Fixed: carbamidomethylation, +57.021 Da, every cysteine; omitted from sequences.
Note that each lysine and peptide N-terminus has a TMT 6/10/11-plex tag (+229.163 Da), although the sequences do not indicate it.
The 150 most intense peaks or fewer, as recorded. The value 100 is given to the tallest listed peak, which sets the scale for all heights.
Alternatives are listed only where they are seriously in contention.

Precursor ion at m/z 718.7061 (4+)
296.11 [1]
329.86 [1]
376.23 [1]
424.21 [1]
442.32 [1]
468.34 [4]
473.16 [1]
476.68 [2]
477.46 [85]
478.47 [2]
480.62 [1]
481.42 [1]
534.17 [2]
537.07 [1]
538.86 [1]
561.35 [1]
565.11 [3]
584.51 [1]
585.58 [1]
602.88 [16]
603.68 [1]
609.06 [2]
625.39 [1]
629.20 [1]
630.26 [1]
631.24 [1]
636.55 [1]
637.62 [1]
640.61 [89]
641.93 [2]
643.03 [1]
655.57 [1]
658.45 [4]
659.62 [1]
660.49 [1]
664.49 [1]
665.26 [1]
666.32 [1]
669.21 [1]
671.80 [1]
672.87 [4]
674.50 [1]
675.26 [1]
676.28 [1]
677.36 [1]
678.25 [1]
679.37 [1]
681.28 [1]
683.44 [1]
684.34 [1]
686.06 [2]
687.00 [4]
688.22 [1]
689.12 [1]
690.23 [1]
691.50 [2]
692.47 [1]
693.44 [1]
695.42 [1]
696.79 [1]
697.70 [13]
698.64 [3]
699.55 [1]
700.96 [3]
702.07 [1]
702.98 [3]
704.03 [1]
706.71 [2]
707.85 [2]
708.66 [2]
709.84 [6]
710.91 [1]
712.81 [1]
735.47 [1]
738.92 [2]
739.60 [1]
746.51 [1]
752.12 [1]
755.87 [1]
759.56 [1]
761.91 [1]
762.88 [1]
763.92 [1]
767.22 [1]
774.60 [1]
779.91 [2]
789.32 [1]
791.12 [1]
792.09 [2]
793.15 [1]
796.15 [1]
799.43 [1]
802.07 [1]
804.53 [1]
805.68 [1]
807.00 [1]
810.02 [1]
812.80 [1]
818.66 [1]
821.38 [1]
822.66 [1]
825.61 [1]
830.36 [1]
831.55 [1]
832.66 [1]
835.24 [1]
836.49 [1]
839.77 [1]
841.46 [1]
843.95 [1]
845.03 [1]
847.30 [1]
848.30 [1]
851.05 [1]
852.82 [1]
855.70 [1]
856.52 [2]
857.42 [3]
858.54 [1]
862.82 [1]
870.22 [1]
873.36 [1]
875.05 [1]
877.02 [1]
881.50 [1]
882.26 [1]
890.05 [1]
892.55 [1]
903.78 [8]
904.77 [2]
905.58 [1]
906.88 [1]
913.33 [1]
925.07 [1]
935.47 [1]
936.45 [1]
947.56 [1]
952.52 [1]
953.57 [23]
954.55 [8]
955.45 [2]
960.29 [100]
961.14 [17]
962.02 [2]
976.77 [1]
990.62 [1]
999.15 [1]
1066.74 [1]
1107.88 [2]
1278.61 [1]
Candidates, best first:
1. AKRPLLVLGSQALLPPTPANK - high
Modifications: only the fixed ones
Elemental formula: C124[13C]12H234N31[15N]3O32
Calculated monoisotopic mass: 2870.8042 Da
Mass error: -3.1 ppm
Backbone bonds with an ion: 4 of 20
Source protein: 2-hydroxyacyl-CoA lyase 2 (Ilvbl, A6K931)
Organism: Rattus norvegicus
Order not fixed by the main ion series: A1-A12, P16-K21
Assignments: y7^2 (477.46), y8^2 (534.17), b12^3 (565.11), b13^3 (602.88), b14^3 or b2-18 (640.61), b15^3 (672.87), y6 (856.52), b13^2 (903.78), y7 (953.57), y7 isotope (954.55), b14^2 (960.29)

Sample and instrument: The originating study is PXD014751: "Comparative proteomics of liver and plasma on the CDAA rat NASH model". Sample species: Rattus norvegicus. Experimental condition: strain: Han Wistar (RjHan:WI); time: 12 weeks on diet; diet: CDAA and CSAA animals mixed in one TMT plex. Digestion: trypsin. Instrument and fragmentation method: Orbitrap Fusion Lumos, CID. The fragment scans are low resolution (about ±0.5 m/z).